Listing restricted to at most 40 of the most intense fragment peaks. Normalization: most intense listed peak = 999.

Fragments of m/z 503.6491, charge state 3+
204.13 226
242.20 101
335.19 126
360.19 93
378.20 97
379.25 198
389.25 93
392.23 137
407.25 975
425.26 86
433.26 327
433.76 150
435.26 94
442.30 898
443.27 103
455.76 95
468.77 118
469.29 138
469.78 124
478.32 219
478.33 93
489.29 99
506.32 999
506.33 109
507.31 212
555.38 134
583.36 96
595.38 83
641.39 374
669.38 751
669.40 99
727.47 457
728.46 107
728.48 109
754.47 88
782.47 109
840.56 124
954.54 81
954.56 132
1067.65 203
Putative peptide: RLHVYITAIPVVK
ID confidence: 0.99
Alternatives: -
PTMs: none; Share of listed intensity explained: 75%; Bonds covered: 6 of 12; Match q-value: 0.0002; From protein: Large ribosomal subunit protein uL13 (rpl13, A0ABY6HZ83); Location: 101-113; Protein's organism: Candidatus Lokiarchaeum; Residues whose order the peaks leave open: R1-H3, T7-A8, P10-K13
Identified fragments: 242.20 a2, 335.19 b5++, 360.19 int. YIT-H2O, 378.20 int. YIT, 379.25 a3, 407.25 b3, 433.26 b7-H2O++, 442.30 y4, 468.77 b8-H2O++, 478.32 a4, 489.29 b4-NH3, 506.32 b4, 555.38 y5, 641.39 a5, 669.38 b5, 727.47 y7, 754.47 a6, 782.47 b6, 840.56 y8, 954.56 b8, 1067.65 b9

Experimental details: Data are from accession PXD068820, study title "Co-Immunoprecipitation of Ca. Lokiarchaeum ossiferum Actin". Species sampled: Candidatus Lokiarchaeum ossiferum. Experimental condition: material: formaldehyde-crosslinked cell lysate; treatment: anti-Lokiactin antibody pull-down; extract: immunoprecipitation, on-bead digest. Digestion: trypsin. Recorded on timsTOF HT.